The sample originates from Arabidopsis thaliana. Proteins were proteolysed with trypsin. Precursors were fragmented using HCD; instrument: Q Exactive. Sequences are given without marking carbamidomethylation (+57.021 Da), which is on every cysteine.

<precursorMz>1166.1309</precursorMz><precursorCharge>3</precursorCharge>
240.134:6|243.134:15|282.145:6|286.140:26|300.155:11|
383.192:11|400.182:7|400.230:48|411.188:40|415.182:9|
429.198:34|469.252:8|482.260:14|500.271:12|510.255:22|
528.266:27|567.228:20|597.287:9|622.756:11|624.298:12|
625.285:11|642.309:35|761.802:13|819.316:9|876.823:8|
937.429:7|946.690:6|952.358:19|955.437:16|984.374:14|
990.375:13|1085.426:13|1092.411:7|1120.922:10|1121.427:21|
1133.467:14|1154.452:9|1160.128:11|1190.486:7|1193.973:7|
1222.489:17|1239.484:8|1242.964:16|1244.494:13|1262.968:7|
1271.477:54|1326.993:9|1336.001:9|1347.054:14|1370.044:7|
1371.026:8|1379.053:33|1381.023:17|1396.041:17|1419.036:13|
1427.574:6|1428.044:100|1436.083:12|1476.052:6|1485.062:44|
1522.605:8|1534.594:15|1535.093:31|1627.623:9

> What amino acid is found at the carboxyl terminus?
It is arginine (R).

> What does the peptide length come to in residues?
Its length is 30 residues.

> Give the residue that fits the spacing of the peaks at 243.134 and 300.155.
The match is glycine (G): gap 57.021, residue mass 57.021.

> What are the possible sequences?
EIGEVNPSEGPM[Oxidation]GSESQDDYDNYERDS[Phospho]PQR
Confidence: 98%

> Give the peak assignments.
243.134 is b(2), 282.145 is b(3)-H2O, 286.140 is internal GEV, 300.155 is b(3), 400.182 is internal GEVN, 400.230 is y(3), 411.188 is b(4)-H2O, 429.198 is b(4), 469.252 is y(4)-H3PO4, 500.271 is a(5), 510.255 is b(5)-H2O, 528.266 is b(5), 567.228 is y(4), 622.756 is y(9)++, 624.298 is b(6)-H2O, 625.285 is b(6)-NH3, 642.309 is b(6), 761.802 is y(11)++, 819.316 is y(12)++, 876.823 is y(13)++, 937.429 is b(9)-H2O, 955.437 is b(9), 984.374 is y(15)++, 1085.426 is y(28)+++, 1092.411 is y(17)++, 1120.922 is y(18)++, 1121.427 is y(18)++ iso1, 1133.467 is prec-H3PO4+++, 1160.128 is prec-H2O+++, 1193.973 is y(20)-H3PO4++, 1222.489 is y(21)-H3PO4++, 1239.484 is y(21)-CH4SO++, 1242.964 is y(20)++, 1262.968 is y(21)-NH3++, 1271.477 is y(21)++, 1326.993 is y(22)-H2O++, 1336.001 is y(22)++, 1379.053 is y(24)-H3PO4++, 1396.041 is y(24)-CH4SO++, 1419.036 is y(24)-H2O++, 1428.044 is y(24)++, 1436.083 is y(25)-H3PO4++, 1476.052 is y(25)-H2O++, 1485.062 is y(25)++, 1522.605 is y(11), 1534.594 is y(26)++, 1535.093 is y(26)++ iso1, 1627.623 is y(28)++